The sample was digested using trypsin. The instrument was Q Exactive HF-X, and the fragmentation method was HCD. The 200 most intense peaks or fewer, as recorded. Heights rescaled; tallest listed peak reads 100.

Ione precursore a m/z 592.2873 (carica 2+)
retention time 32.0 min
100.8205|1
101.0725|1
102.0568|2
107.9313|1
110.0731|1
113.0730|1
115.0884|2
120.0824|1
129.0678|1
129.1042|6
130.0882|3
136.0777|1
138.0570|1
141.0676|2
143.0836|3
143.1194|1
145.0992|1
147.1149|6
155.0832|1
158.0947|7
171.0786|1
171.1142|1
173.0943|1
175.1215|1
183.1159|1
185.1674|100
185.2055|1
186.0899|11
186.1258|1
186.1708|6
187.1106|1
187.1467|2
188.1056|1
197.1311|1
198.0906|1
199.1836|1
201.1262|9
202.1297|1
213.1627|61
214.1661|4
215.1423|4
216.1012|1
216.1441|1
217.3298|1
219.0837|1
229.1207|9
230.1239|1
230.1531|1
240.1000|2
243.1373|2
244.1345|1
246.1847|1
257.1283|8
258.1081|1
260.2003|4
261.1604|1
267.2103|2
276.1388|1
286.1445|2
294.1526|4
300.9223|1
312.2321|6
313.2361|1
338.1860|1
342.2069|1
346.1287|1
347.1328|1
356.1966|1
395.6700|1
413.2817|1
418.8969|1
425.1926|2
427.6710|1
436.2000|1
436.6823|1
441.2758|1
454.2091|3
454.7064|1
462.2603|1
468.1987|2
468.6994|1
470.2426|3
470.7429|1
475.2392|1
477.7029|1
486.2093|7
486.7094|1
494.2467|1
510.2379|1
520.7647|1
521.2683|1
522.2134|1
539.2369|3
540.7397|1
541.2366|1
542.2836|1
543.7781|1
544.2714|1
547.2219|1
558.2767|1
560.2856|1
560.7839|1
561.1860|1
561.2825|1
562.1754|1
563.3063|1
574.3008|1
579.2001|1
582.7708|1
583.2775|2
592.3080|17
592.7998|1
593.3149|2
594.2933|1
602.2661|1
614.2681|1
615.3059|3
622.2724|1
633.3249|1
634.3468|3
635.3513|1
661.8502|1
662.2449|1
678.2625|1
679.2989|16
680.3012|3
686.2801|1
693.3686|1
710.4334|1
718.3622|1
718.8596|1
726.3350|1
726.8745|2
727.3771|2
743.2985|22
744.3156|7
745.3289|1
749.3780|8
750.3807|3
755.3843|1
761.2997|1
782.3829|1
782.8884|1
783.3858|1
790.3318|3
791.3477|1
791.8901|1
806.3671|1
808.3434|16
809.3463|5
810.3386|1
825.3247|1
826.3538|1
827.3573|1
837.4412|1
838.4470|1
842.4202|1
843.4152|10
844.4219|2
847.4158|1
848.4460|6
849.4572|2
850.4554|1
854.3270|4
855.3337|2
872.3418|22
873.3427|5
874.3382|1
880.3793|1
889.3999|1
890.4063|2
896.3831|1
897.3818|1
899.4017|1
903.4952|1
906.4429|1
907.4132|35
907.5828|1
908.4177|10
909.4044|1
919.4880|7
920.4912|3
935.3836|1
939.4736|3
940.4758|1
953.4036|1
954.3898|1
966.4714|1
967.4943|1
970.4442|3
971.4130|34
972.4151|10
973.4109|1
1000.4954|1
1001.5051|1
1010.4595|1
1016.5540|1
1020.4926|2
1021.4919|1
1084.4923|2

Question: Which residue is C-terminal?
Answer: K = lysine.

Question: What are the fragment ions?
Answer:
185.1674 → a2
213.1627 → b2
907.4132 → y8-CH4SO
971.4130 → y8
743.2985 → y6
872.3418 → y7
679.2989 → y6-CH4SO
808.3434 → y7-CH4SO
972.4151 → y8+i
908.4177 → y8-CH4SO+i
229.1207 → int(VE)
201.1262 → int(VE-CO)
486.2093 → y8(2+)
147.1149 → y1
312.2321 → b3
129.1042 → y1-H2O
873.3427 → y7+i
809.3463 → y7-CH4SO+i
294.1526 → y2
214.1661 → b2+i
854.3270 → y7-H2O
130.0882 → y1-NH3
680.3012 → y6-CH4SO+i
539.2369 → y4
454.2091 → y8-CH4SO(2+)
425.1926 → y3
1084.4923 → y9
102.0568 → E immonium
1020.4926 → y9-CH4SO
286.1445 → int(VEG)
583.2775 → p-H2O(2+)
855.3337 → y7-H2O+i
342.2069 → int(IVE)
973.4109 → y8+2i
560.2856 → p-CH4SO(2+)
953.4036 → y8-H2O
441.2758 → b4
686.2801 → y5
427.6710 → y7-H2O(2+)
486.7094 → y8(2+)+i
954.3898 → y8-NH3
475.2392 → y4-CH4SO
622.2724 → y5-CH4SO
202.1297 → int(VE-CO)+i
522.2134 → y4-NH3
230.1239 → int(VE)+i
874.3382 → y7+2i
454.7064 → y8-CH4SO(2+)+i
230.1531 → y2-CH4SO
276.1388 → y2-H2O
413.2817 → a4
313.2361 → b3+i
1021.4919 → y9-CH4SO+i
560.7839 → p-CH4SO(2+)+i
561.2825 → p-CH4SO(2+)+2i

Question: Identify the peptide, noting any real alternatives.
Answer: VIVEGM[+15.9949]NMM[+15.9949]K
Conf.: 95%

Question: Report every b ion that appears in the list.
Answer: b2, b3 and b4.